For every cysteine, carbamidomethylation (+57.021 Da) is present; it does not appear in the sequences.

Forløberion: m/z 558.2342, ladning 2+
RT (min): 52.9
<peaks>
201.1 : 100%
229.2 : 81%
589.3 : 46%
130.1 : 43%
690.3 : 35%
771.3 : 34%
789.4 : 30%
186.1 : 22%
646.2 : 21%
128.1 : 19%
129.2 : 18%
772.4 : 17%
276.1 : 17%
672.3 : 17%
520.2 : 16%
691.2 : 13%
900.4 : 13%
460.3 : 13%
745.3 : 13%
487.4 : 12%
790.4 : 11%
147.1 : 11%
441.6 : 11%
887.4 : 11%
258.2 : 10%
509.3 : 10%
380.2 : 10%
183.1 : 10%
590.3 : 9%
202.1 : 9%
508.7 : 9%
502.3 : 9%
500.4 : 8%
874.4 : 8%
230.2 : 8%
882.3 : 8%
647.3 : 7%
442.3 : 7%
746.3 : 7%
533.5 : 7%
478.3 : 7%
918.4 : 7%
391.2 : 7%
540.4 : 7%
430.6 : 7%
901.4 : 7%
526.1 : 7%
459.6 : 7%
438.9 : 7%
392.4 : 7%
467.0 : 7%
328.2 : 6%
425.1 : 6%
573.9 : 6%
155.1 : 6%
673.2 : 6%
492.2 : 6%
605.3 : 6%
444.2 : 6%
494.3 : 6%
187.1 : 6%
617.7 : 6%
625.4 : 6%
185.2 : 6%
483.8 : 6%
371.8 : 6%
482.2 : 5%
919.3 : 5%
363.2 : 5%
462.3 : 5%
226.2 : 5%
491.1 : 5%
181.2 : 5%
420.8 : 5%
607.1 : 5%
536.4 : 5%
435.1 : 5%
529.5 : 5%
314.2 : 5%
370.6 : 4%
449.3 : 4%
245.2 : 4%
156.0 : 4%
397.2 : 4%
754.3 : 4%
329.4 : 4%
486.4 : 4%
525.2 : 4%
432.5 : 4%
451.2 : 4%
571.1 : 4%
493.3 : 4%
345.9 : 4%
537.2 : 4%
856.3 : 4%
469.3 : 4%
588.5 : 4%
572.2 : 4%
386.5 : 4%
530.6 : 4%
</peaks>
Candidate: VEVT[+79.9663]SEDEK (prob. 50%); or VEVTS[+79.9663]EDEK (prob. 45%)
From protein: 3-isopropylmalate dehydratase (LEU1, P07264)
Residues: 491-499
Species: Saccharomyces cerevisiae
Observed mass: 1114.454 Da
Ion assignments (first sequence):
201.1 → a2
229.2 → b2
130.1 → y1-17
690.3 → y6-98
789.4 → y7-98
276.1 → y2
520.2 → y4
691.2 → y6-98 iso1
790.4 → y7-98 iso1
147.1 → y1
887.4 → y7
258.2 → y2-18
508.7 → y8^2
502.3 → y4-18
918.4 → y8-98
391.2 → y3
328.2 → b3
919.3 → y8-98 iso1

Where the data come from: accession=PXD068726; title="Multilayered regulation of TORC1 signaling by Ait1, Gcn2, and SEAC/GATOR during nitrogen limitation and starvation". Species: Saccharomyces cerevisiae. Digest: trypsin. The data come from Orbitrap Fusion Lumos. Low-resolution MS/MS; allow 0.5 m/z on fragment masses.